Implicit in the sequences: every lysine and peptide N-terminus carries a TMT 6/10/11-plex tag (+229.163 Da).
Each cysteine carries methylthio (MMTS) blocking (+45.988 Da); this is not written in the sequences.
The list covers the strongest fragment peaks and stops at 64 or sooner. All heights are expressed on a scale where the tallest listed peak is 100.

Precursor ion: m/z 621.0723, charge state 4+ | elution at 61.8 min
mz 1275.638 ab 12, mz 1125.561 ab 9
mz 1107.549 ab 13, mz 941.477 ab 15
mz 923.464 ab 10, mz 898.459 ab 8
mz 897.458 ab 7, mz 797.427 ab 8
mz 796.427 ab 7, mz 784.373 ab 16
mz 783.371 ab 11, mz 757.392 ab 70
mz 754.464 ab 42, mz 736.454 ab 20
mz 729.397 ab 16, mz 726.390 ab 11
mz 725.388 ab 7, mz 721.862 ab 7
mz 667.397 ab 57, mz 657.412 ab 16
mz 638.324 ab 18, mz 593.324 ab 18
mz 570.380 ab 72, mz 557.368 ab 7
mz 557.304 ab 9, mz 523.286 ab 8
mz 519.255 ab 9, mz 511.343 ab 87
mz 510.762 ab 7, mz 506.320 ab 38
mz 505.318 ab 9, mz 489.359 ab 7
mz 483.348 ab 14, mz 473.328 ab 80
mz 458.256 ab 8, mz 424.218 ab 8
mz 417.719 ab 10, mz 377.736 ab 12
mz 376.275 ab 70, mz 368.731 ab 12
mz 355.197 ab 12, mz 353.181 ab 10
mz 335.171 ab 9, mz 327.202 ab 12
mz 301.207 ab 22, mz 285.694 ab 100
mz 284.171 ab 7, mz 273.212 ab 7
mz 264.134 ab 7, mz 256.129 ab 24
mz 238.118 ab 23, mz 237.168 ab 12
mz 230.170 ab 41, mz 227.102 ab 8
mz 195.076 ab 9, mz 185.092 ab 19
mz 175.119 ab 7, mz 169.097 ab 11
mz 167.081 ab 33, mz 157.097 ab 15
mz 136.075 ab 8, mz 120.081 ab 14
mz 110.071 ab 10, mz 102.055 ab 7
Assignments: 157.097 [internal-PS-CO], 167.081 [internal-PS-H2O], 169.097 [internal-PA], 185.092 [internal-PS], 230.170 [tag ion], 237.168 [y2++], 238.118 [internal-APS-H2O], 256.129 [internal-APS], 273.212 [a1], 285.694 [y3++], 301.207 [b1], 353.181 [internal-PAPS], 355.197 [internal-PSAV], 368.731 [y5-H2O++], 376.275 [y1], 377.736 [y5++], 424.218 [internal-PAPSA], 473.328 [y2], 483.348 [a3], 511.343 [b3], 523.286 [internal-PAPSAV], 570.380 [y3], 657.412 [y4], 729.397 [a5], 736.454 [y5-H2O], 754.464 [y5], 757.392 [b5], 923.464 [b7-H2O], 941.477 [b7], 1107.549 [b9-H3PO4], 1275.638 [b11-H3PO4]
Match: APIPCPSPS(+79.97)PAPSAVPSPPK (confidence 0.70); else APIPCPS(+79.97)PSPAPSAVPSPPK (confidence 0.15); else APIPCPSPSPAPS(+79.97)AVPSPPK (confidence 0.10)
Protein: BAG family molecular chaperone regulator 3 (Bag3, Q9JLV1)
Taxon: Mus musculus
Measured neutral mass: 2480.260 Da

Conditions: Sample from Mus musculus. Sample details: strain: C57BL/6J; material: quadriceps muscle; extract: TiO2 phosphopeptide enrichment (acetyl-lysine flow-through); sex: female; mixed groups: young, aged, aged + Corylin, pooled reference. The digestion used trypsin. Spectra were acquired on Orbitrap Fusion Lumos.